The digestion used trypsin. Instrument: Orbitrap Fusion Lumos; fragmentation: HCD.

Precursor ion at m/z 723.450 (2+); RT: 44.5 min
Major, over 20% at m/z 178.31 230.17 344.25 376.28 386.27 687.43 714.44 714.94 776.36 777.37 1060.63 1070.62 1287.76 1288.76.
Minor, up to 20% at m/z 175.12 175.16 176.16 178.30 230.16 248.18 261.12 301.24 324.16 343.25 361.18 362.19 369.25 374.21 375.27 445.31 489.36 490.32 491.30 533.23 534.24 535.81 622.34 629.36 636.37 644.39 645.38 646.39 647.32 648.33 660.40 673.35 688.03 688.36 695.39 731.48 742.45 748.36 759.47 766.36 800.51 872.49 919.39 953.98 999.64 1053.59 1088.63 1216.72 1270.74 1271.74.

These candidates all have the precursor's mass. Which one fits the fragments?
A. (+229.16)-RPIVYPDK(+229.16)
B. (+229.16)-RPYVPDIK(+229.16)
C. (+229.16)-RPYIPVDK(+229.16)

Pick C, (+229.16)-RPYIPVDK(+229.16). The number of matched b and y ions is 6 for A, 8 for B and 10 for C.

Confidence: 95%
Marked peaks: 376.28 y1 +K(+229.16); 491.30 y2 +D; 687.43 y4 +PV; 800.51 y5 +I; 1060.63 y7 +PY; 386.27 b1 +(+229.16)-R; 646.39 b3 +PY; 759.47 b4 +I; 1070.62 b7 +PVD; 535.81 b7 2+; 629.36 b3-NH3; 742.45 b4-NH3; 1053.59 b7-NH3; 731.48 a4; 714.44 prec-H2O 2+; 714.94 prec-NH3 2+; 261.12 int PY; 374.21 int PYI; 230.17 whole tag
Likely co-fragmented peptide: (+229.16)-SDTGGEPPEFGAAADGDADR/3 at m/z 721.99, with 175.12 y1; 361.18 y3; 533.23 y5; 647.32 b5; 776.36 b6